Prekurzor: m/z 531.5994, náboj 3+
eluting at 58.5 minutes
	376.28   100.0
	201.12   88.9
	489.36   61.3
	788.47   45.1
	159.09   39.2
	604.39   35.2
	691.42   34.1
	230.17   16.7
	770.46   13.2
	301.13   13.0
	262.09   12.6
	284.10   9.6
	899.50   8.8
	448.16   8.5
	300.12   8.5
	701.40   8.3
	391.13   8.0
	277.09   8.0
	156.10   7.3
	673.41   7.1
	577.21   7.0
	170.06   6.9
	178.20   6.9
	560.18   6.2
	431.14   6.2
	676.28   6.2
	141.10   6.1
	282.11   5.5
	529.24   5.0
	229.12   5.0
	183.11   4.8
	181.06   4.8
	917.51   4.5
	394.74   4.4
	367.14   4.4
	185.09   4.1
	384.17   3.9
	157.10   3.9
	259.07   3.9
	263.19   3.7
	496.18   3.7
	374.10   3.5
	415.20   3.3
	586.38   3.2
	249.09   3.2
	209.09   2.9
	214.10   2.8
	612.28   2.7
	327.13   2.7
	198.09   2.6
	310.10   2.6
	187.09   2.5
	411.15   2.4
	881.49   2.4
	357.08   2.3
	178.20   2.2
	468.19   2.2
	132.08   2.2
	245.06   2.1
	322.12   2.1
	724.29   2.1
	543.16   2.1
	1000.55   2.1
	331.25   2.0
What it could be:
- DIWNM[+15.9949]EPSDLK[+229.1629] [99%]
Chemical formula: C67[13C]4H110N15[15N]O23S
Precursor error: +0.5 ppm
Bond coverage: 9 of 10
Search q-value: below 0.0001
Order not shown by the fragments: D1-I2
Labelled peaks: 376.28: y1 | 201.12: a2 | 489.36: y2 | 788.47: y5 | 159.09: W immonium | 604.39: y3 | 691.42: y4 | 230.17: cleaved tag | 770.46: y5-H2O | 301.13: internal-WN | 262.09: internal-NM[+15.9949] | 899.50: y6-H2O | 448.16: internal-WNM[+15.9949] | 300.12: internal-PSD | 391.13: internal-NM[+15.9949]E | 277.09: internal-M[+15.9949]E | 673.41: y4-H2O | 577.21: internal-WNM[+15.9949]E | 676.28: b5 | 282.11: internal-PSD-H2O | 529.24: b4 | 229.12: b2 | 917.51: y6 | 394.74: y5 2+ | 185.09: internal-PS | 157.10: internal-PS-CO | 259.07: internal-M[+15.9949]E-H2O | 415.20: b3 | 586.38: y3-H2O | 249.09: internal-M[+15.9949]E-CO | 612.28: b5-CH4SO | 1000.55: y7-CH4SO

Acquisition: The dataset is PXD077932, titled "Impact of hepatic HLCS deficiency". Material from Mus musculus was analysed. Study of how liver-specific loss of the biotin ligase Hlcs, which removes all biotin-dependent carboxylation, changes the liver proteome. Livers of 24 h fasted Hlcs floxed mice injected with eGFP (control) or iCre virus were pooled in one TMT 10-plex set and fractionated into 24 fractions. Sample details: run type: fraction series; material: liver; genotype: Hlcs floxed; time: 24 h fasted; tmt mix: eGFP-injected control and iCre-injected Hlcs liver knockout; fraction: 23. The digest was prepared with trypsin. Run on Orbitrap Fusion Lumos, fragmented with HCD.